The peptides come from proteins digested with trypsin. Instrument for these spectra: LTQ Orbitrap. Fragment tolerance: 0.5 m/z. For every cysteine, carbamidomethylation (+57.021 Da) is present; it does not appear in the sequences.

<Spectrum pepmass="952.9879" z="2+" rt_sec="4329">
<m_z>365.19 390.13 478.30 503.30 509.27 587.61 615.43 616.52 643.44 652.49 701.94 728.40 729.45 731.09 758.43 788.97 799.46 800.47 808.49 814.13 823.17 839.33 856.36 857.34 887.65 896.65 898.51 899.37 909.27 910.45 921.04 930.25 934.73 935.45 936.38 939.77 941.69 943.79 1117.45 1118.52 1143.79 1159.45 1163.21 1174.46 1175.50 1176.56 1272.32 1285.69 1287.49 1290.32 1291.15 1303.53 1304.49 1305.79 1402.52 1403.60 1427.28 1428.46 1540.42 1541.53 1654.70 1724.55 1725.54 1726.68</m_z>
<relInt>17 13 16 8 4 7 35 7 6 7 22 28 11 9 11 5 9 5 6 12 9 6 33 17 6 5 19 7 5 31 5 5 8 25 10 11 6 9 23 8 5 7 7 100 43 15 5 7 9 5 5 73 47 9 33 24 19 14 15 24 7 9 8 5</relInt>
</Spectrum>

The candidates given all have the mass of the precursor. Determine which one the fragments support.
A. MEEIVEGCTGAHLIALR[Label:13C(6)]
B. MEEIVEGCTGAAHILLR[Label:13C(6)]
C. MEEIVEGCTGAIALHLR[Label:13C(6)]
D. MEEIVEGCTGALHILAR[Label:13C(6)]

Final answer: D, MEEIVEGCTGALHILAR[Label:13C(6)]. Per candidate, the matched b and y ions number 21 for A, 17 for B, 19 for C and 23 for D.

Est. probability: 99%
Labelled peaks:
- y3, 365.19
- y4, 478.30
- y5, 615.43
- y6, 728.40
- y7, 799.46
- y8, 856.36
- y10, 1117.45
- y11, 1174.46
- y11^2, 587.61
- y12, 1303.53
- y12^2, 652.49
- y13, 1402.52
- y13^2, 701.94
- y14^2, 758.43
- y15^2, 823.17
- y16^2, 887.65
- b3, 390.13
- b4, 503.30
- b6, 731.09
- b12, 1290.32
- b13, 1427.28
- b14, 1540.42
- b16, 1724.55
- y8-NH3, 839.33
- y12-H2O, 1285.69
- b8-H2O, 930.25
- b11-H2O, 1159.45
- b12-H2O, 1272.32
- p-H2O^2, 943.79
- y5 M+1, 616.52
- y6 M+1, 729.45
- y7 M+1, 800.47
- y8 M+1, 857.34
- y10 M+1, 1118.52
- y11 M+1, 1175.50
- b12 M+1, 1291.15
- y12 M+1, 1304.49
- y13 M+1, 1403.60
- b13 M+1, 1428.46
- b16 M+1, 1725.54